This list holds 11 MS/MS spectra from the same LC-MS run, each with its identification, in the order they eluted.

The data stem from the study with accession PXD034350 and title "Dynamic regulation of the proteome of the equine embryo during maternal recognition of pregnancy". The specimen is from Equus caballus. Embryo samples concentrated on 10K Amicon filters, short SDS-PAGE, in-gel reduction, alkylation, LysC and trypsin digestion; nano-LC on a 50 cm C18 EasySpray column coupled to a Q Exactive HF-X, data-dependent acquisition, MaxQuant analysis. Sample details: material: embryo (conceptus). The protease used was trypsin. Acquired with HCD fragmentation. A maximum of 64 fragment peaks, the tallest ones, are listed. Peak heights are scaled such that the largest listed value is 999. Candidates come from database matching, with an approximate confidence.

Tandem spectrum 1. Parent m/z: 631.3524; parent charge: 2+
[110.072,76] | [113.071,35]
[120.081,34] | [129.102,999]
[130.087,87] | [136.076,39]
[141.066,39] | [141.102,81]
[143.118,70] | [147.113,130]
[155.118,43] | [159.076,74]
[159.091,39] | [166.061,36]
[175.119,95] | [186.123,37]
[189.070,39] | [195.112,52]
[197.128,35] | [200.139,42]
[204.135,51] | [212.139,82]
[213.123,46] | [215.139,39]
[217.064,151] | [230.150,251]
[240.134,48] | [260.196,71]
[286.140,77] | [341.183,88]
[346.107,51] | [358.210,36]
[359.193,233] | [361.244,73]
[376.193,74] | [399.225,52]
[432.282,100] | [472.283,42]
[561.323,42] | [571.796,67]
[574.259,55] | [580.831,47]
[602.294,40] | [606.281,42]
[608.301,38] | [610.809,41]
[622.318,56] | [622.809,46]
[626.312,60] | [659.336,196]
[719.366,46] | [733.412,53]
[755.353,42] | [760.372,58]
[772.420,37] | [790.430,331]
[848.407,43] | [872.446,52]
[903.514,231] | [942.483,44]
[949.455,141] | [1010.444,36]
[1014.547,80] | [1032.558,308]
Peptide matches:
1) TKEIGTAEATLK | 0.99
Fragment matches:
y1-H2O 129.102
y8 790.430
y10 1032.558
b2 230.150
b3 359.193
y9 903.514
y1 147.113
y4 432.282
b3-H2O 341.183
y1-NH3 130.087
b2-H2O 212.139
y10-H2O 1014.547
internal GT 159.076
y3 361.244
y2 260.196
y7 733.412
y11++ 580.831
b2-NH3 213.123
y5 561.323
internal GT-H2O 141.066
internal TL 215.139
y8-H2O 772.420
internal TL-H2O 197.128

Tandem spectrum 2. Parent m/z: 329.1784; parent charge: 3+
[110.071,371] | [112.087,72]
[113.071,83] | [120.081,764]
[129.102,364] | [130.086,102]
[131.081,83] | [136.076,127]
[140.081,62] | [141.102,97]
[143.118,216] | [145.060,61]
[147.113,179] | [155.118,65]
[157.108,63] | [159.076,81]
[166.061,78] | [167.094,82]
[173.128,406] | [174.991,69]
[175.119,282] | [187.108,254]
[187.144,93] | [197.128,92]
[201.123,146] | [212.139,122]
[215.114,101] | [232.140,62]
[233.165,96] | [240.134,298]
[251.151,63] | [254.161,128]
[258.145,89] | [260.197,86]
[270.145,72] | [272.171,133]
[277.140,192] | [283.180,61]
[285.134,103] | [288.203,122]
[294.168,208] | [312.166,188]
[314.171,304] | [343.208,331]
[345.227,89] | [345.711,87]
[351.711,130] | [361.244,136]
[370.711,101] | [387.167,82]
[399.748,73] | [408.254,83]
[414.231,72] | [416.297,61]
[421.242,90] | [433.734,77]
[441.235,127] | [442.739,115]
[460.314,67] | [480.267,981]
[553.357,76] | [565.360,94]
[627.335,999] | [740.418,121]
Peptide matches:
1) TGSLFHRPA | 0.99
Fragment matches:
y5 627.335
y4 480.267
F immonium 120.081
internal SL-CO 173.128
H immonium 110.071
y3 343.208
y5++ 314.171
internal GSL-H2O 240.134
y2 187.108
internal HR 294.168
internal SL 201.123
internal RP 254.161
internal FHR 441.235
y6 740.418
y8++ 442.739
internal FH 285.134
y6++ 370.711
internal GSL 258.145
a2 131.081
b2 159.076
y8-H2O++ 433.734
R-NH3 immonium 112.087
y7++ 414.231
internal GS 145.060

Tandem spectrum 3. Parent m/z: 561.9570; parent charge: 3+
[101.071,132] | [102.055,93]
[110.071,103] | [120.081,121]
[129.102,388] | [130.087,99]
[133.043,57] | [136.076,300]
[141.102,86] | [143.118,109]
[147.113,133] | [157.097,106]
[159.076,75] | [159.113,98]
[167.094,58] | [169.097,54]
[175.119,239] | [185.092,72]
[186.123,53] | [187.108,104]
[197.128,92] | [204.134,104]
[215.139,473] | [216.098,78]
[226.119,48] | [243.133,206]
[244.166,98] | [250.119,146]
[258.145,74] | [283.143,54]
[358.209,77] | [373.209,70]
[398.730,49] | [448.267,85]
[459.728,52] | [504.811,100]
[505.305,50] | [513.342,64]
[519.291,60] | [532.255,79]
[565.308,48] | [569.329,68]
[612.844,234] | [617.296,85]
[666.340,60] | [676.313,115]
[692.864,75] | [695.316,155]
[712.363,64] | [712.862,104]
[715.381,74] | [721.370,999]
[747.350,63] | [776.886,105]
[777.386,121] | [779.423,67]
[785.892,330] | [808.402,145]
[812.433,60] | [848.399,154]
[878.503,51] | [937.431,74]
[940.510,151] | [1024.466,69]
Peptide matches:
1) LEGC(+57.02)SEIVLTHGGRR | 0.99
Fragment matches:
y13++ 721.370
a2 215.139
y14++ 785.892
y1 175.119
y11++ 612.844
b2 243.133
y14-NH3++ 777.386
y14-H2O++ 776.886
y13-NH3++ 712.862
H immonium 110.071
y9++ 504.811
E immonium 102.055
y8++ 448.267
y12++ 692.864
y10++ 569.329
y7-NH3 779.423
y13-H2O++ 712.363
y6-NH3 666.340
C(cam) immonium 133.043
y8-NH3 878.503
y7++ 398.730

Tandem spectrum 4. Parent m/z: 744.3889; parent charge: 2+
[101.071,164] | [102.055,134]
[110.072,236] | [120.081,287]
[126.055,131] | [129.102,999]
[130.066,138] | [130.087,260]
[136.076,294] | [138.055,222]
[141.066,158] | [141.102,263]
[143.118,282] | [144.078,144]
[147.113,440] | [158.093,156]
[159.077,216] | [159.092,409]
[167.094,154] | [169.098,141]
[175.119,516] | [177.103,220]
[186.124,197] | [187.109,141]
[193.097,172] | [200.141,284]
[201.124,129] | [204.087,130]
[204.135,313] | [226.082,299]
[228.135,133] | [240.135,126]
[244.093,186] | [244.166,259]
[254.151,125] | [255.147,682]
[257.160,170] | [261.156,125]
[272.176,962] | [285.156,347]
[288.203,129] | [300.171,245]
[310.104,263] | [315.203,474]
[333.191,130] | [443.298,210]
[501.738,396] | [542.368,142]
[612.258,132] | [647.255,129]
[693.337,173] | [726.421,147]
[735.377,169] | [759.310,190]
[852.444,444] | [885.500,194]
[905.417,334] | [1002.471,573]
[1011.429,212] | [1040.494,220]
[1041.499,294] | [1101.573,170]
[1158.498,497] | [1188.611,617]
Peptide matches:
1) WLSSEVEDVKPAK | 0.99
Fragment matches:
y1-H2O 129.102
a2 272.176
y11 1188.611
y3 315.203
y1 147.113
W immonium 159.092
y2-H2O 200.141
y1-NH3 130.087
b2 300.171
y4 443.298
y8 885.500
y10 1101.573
y5 542.368
E immonium 102.055
y2-NH3 201.124

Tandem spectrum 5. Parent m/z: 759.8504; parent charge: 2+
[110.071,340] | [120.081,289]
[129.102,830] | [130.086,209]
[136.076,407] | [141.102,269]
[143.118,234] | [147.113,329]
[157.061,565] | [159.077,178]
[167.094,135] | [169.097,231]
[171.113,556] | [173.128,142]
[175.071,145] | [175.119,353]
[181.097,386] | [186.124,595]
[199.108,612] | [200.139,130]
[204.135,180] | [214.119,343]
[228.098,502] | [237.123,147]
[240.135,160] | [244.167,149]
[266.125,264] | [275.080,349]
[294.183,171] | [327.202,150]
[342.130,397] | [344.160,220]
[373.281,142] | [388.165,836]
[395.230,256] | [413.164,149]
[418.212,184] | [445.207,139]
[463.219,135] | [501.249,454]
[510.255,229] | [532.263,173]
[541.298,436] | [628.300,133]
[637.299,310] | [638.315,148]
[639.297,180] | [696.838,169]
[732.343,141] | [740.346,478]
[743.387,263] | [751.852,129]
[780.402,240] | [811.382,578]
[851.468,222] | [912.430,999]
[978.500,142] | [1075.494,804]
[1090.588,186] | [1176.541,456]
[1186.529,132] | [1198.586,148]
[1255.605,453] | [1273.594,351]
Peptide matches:
1) SSAPTYTATEDTFK | 0.99
Fragment matches:
y8 912.430
y1-H2O 129.102
y9 1075.494
y7 811.382
b2-H2O 157.061
b3-H2O 228.098
y6 740.346
y10 1176.541
Y immonium 136.076
y11 1273.594
y1 147.113
y11++ 637.299
F immonium 120.081
y3 395.230
y4 510.255
y1-NH3 130.086
y5 639.297
y2 294.183
b2 175.071
internal PTYT 463.219
y11-H2O++ 628.300

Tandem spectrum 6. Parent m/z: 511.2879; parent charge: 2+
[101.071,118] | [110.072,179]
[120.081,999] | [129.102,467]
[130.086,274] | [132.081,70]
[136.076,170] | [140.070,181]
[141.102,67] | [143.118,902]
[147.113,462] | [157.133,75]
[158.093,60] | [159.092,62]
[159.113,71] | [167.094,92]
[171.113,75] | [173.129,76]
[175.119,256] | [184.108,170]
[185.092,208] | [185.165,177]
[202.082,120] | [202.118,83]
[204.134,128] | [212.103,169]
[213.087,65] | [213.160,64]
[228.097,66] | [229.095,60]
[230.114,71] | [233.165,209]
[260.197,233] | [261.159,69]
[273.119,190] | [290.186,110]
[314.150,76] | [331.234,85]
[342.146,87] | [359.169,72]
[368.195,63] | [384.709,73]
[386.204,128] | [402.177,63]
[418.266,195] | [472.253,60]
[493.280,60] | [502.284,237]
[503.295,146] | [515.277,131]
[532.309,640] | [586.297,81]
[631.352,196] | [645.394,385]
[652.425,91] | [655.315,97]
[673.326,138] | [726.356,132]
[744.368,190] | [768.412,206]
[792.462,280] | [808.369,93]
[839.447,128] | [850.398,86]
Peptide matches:
1) QTFINSAIK | 0.99
Fragment matches:
F immonium 120.081
y5 532.309
y1-H2O 129.102
y1 147.113
y6 645.394
y7 792.462
y1-NH3 130.086
parent-H2O++ 502.284
y2 260.197
internal FI-CO 233.165
y4 418.266
internal NSA 273.119
b7-H2O 744.368
b2-H2O 212.103
b6-H2O 673.326
internal INSA 386.204
internal NS 202.082
a1 101.071
y3 331.234
a2 202.118
b5-H2O 586.297
b3-H2O 359.169
b2 230.114
internal FI 261.159
b2-NH3 213.087
b4-H2O 472.253

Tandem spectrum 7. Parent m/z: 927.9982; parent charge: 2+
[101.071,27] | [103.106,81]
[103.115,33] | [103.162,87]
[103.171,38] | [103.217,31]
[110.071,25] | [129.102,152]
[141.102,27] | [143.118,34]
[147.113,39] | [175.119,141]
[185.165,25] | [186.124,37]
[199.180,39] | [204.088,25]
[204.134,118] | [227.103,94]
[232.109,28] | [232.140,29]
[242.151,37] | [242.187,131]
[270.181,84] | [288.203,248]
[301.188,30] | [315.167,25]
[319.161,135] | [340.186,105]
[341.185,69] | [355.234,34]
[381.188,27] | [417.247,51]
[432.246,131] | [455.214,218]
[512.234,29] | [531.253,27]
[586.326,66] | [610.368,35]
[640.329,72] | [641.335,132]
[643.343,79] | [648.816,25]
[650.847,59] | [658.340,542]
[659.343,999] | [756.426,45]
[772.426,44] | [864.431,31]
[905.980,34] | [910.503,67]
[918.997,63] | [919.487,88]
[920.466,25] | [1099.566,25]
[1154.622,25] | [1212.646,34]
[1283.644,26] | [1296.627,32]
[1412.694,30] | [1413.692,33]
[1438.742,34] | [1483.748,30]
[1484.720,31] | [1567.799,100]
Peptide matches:
1) ILQAEESTARLPEEIR | 0.99
Fragment matches:
y2 288.203
y1 175.119
internal LPE 340.186
b14 1567.799
parent-NH3++ 919.487
y5 643.343
y10++ 586.326
parent-H2O++ 918.997
y11++ 650.847
y3 417.247
y6 756.426
a2 199.180
b13 1438.742
b3 355.234
y12-NH3 isotope 1413.692
y12-NH3 1412.694
y13-NH3 1483.748
Q immonium 101.071
y10-NH3 1154.622
b10 1099.566

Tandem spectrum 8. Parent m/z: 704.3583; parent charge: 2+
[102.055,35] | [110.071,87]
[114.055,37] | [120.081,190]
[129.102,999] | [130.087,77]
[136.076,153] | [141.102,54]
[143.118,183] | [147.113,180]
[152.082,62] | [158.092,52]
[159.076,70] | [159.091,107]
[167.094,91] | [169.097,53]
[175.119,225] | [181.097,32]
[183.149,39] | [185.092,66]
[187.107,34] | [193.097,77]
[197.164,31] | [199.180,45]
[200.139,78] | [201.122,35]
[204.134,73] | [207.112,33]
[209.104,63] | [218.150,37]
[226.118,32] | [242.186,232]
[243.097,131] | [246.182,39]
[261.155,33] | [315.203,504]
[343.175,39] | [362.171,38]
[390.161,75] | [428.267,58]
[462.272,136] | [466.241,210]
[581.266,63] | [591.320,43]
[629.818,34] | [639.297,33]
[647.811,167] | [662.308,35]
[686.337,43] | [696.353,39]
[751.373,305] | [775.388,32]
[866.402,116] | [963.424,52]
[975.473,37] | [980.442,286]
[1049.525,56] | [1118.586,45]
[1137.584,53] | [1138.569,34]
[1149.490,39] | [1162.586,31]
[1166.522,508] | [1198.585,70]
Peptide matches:
1) IKWNDGLDQYR | 0.90
Fragment matches:
y9 1166.522
y6 751.373
y8 980.442
b2 242.186
y1 175.119
y3 466.241
y10++ 647.811
Y immonium 136.076
y7 866.402
W immonium 159.091
y4 581.266
b3 428.267
y8-NH3 963.424
y1-NH3 158.092
y9-NH3 1149.490
b6-H2O 696.353
y10-NH3++ 639.297

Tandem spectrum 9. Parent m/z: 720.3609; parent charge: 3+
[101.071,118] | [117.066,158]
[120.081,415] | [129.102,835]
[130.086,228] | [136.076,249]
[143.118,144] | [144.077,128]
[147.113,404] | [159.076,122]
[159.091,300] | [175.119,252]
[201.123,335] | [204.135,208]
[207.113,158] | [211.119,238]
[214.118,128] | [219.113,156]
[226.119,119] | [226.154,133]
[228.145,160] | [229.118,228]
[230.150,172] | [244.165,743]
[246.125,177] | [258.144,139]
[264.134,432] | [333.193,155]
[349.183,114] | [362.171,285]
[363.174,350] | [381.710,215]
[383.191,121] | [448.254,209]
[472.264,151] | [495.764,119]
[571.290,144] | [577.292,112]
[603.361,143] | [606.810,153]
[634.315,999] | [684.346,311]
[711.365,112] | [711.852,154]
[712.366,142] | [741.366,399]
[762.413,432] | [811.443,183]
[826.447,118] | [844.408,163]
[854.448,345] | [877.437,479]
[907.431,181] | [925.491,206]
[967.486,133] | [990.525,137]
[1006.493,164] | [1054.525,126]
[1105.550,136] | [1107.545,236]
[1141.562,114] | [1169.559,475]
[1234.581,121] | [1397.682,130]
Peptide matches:
1) ARPFPDGLAEDIDKGEVSSR | 0.99
Fragment matches:
y6 634.315
y8 877.437
b11 1169.559
y7 762.413
F immonium 120.081
b7 741.366
b8 854.448
internal DI-CO 201.123
b6 684.346
y1 175.119
b2-NH3 211.119
internal DI 229.118
y7++ 381.710
y4 448.254
b9 925.491
y16++ 844.408
b2 228.145
b4 472.264
y9 990.525
y10 1105.550
b13 1397.682
b10 1054.525
y11 1234.581
internal PDGL 383.191
y9++ 495.764
a11 1141.562
y3 349.183
y5 577.292

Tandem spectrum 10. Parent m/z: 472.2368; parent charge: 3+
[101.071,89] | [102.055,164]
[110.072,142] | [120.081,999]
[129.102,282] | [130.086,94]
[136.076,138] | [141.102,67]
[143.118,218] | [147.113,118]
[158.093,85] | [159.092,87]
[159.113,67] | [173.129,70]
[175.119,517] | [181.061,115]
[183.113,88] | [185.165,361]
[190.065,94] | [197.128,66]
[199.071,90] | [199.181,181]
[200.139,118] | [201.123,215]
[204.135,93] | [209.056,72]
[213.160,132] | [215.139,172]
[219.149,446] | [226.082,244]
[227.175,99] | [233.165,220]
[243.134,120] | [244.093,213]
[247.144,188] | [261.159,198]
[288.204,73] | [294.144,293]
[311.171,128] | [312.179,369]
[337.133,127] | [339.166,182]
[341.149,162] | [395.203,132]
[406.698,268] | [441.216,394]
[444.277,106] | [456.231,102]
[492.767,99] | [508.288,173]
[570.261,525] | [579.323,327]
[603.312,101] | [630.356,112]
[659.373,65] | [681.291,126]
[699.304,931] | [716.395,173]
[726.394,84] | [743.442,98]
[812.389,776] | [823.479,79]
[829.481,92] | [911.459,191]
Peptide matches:
1) ENLFVLEEEHR | 0.99
Fragment matches:
F immonium 120.081
y5 699.304
y6 812.389
y4 570.261
y1 175.119
internal FV-CO 219.149
y3 441.216
y2 312.179
internal VL-CO 185.165
y6++ 406.698
b2-H2O 226.082
internal LF-CO 233.165
b2 244.093
internal LF 261.159
y7 911.459
internal FV 247.144
b3-H2O 339.166
b6 716.395
internal LE-CO 215.139
a1 102.055
y5-H2O++ 341.149
H immonium 110.072
internal VL 213.160
y5-H2O 681.291
internal LE 243.134
y7++ 456.231
b5 603.312
y1-NH3 158.093

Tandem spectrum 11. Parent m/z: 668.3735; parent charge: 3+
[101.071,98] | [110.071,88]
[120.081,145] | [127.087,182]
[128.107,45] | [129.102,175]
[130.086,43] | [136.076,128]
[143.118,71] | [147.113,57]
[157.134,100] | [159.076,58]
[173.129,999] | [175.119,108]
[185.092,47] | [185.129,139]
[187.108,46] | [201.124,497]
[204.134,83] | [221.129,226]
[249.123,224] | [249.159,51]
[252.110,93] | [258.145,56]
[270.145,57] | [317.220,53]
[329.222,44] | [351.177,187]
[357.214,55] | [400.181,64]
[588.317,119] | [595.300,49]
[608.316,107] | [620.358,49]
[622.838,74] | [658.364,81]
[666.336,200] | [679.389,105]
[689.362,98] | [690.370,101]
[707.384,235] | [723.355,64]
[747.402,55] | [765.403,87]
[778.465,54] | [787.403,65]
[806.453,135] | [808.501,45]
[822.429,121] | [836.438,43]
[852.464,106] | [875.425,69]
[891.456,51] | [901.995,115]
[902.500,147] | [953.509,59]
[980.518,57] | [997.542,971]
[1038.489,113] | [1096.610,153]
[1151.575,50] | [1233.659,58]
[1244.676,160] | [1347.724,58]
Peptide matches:
1) TVVSGLVNHVPLEQLQNR | 0.99
Fragment matches:
a2 173.129
y8 997.542
b2 201.124
internal VNH 351.177
y9 1096.610
y16++ isotope 902.500
y16++ 901.995
y1 175.119
y15++ 852.464
Q immonium 101.071
internal NH 252.110
H immonium 110.071
y5 658.364
y6 787.403
y11 1347.724
y8-NH3 980.518
internal SGL 258.145
internal VSGL 357.214
internal VS 187.108